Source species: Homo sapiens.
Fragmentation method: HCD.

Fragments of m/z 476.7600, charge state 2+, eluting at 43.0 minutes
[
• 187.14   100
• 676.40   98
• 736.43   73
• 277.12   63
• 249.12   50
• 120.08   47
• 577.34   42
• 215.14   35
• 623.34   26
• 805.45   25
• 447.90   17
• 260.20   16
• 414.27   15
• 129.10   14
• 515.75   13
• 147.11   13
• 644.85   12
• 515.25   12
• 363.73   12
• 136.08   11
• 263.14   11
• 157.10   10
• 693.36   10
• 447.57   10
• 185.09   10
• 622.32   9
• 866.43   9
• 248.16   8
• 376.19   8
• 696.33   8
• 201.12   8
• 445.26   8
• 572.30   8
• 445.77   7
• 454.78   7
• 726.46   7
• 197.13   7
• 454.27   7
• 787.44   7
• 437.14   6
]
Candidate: FEVYGPIK - 99%
Mods: none; Chemical formula: C47H69N9O12; Precursor mass error: -1.2 ppm; Taxon: Homo sapiens; Observed mass: 951.505 Da; Order taken from the database: G5-P6
Fragment ions: 120.08 is Imm-F, 129.10 is y1-H2O, 136.08 is Imm-Y, 147.11 is y1, 249.12 is a2, 260.20 is y2, 263.14 is internal VY, 277.12 is b2, 376.19 is b3, 414.27 is y4, 577.34 is y5, 676.40 is y6, 787.44 is y7-H2O, 805.45 is y7